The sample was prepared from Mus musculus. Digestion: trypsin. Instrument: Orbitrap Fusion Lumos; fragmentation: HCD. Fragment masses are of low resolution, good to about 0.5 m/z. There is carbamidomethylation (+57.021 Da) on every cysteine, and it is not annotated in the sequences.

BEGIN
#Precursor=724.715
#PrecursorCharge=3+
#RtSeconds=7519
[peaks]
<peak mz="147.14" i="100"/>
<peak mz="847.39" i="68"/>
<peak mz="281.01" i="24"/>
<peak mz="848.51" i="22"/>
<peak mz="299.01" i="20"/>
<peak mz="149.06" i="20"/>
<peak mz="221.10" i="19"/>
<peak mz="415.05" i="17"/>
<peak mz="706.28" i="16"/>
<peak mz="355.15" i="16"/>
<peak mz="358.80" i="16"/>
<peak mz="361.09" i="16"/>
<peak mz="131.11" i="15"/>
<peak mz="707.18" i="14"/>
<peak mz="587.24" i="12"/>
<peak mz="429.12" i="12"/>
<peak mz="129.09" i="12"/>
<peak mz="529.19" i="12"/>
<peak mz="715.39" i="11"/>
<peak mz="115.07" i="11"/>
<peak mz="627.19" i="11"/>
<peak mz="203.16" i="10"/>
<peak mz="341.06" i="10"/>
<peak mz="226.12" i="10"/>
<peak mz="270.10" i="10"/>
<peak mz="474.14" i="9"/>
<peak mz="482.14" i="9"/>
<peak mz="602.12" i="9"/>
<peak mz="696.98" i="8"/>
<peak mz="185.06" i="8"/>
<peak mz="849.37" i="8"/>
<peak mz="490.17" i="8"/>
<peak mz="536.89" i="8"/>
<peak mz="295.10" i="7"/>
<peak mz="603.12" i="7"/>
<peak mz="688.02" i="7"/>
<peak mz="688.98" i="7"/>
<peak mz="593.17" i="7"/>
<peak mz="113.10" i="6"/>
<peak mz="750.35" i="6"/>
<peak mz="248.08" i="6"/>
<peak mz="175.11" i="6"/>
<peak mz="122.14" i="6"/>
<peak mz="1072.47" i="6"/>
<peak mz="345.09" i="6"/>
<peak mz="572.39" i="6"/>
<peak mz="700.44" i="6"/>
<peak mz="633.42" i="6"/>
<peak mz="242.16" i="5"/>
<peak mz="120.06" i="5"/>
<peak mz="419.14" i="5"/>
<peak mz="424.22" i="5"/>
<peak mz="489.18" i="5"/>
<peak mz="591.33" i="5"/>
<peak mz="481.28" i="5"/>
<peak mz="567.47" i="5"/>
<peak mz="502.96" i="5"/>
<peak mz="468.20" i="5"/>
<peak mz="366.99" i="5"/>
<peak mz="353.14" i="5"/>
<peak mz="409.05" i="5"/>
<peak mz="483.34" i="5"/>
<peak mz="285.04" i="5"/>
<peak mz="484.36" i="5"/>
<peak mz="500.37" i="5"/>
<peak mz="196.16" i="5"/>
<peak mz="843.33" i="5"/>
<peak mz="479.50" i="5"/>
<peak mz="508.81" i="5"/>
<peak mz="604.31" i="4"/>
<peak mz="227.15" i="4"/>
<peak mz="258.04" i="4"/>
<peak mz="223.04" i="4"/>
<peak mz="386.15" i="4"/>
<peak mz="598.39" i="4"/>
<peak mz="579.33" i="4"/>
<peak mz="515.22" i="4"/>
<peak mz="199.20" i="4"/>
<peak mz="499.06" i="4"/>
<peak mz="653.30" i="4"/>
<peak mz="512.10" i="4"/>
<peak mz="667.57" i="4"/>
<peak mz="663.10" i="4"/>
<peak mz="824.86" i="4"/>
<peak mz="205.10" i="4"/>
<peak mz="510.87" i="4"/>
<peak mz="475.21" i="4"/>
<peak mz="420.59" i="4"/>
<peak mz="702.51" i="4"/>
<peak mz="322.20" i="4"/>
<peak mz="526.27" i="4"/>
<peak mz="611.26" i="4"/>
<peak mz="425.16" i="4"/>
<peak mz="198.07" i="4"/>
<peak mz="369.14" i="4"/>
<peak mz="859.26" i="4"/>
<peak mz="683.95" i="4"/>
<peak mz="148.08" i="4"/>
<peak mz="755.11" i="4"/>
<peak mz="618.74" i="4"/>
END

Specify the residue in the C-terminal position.
R, that is, arginine.

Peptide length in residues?
Length: 18 residues.

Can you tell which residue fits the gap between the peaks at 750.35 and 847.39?
Measured gap 97.04 versus residue mass 97.05: a match to proline (P).

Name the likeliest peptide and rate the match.
SCLLQLQEQPQPFLALMR
Conf.: 99%

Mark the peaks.
  175.11 y1
  419.14 y3
  490.17 y4
  750.35 y6
  847.39 y7
  1072.47 y9
  248.08 b2
  361.09 b3
  474.14 b4
  602.12 b5
  715.39 b6
  843.33 b7
  120.06 immonium F
  475.21 b4 M+1
  848.51 y7 M+1

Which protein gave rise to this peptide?
Cullin-7 (Cul7, Q8VE73), residues 633 to 650.